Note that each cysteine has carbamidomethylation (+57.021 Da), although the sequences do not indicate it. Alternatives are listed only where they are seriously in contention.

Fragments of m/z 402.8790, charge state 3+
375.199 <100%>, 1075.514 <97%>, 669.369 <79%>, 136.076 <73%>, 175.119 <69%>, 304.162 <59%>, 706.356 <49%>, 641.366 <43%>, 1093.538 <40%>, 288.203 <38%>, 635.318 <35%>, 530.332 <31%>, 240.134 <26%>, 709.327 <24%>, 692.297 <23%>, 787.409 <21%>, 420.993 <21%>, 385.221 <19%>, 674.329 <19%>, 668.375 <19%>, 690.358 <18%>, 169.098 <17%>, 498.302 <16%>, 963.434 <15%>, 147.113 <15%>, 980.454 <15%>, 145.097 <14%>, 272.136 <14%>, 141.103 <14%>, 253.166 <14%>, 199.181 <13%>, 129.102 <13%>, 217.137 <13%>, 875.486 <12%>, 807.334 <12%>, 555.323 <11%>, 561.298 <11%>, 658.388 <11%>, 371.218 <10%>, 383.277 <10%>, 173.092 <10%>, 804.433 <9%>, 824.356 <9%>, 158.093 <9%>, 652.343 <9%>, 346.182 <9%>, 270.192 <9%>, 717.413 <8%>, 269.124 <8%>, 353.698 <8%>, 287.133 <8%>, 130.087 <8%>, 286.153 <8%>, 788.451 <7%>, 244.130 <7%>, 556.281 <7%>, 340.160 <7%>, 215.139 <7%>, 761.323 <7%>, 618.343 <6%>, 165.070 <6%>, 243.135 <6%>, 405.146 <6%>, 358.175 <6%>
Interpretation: LLRN[Deamidated]GNYAER
Confidence in the match: 99%
Mods: deamidation on N4 | Molecular formula: C51H83N17O17 | Precursor error: -0.1 ppm | Explained intensity: 49% | Cleavages seen: 9 of 9 | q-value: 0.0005 | Protein: Histone H2A (LOC118278899, A0A9R0DI73) | Position in protein: 33-42
Annotated peaks: 175.119 -> y1+, 304.162 -> y2+, 375.199 -> y3+, 709.327 -> y6+, 824.356 -> y7+, 980.454 -> y8+, 1093.538 -> y9+, 383.277 -> b3+, 498.302 -> b4+, 555.323 -> b5+, 669.369 -> b6+, 158.093 -> y1-NH3+, 286.153 -> y2-H2O+, 287.133 -> y2-NH3+, 358.175 -> y3-NH3+, 692.297 -> y6-NH3+, 807.334 -> y7-NH3+, 963.434 -> y8-NH3+, 652.343 -> b6-NH3+, 199.181 -> a2+, 270.192 -> LR internal, 272.136 -> RN[Deamidated] internal, 385.221 -> LRN[Deamidated] internal, 136.076 -> imm Y

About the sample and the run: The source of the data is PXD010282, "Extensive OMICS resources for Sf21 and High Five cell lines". Species in the dataset: Spodoptera frugiperda and Trichoplusia ni. Conditions of this sample: strain: High Five; material: cells; extract: tryptic peptides, high pH reversed-phase prefractionated; method: MaxQuant Andromeda peak list, HCD FTMS. The sample was digested using trypsin. Fragment m/z values are singly charged equivalents where a charge could be assigned, and as recorded otherwise.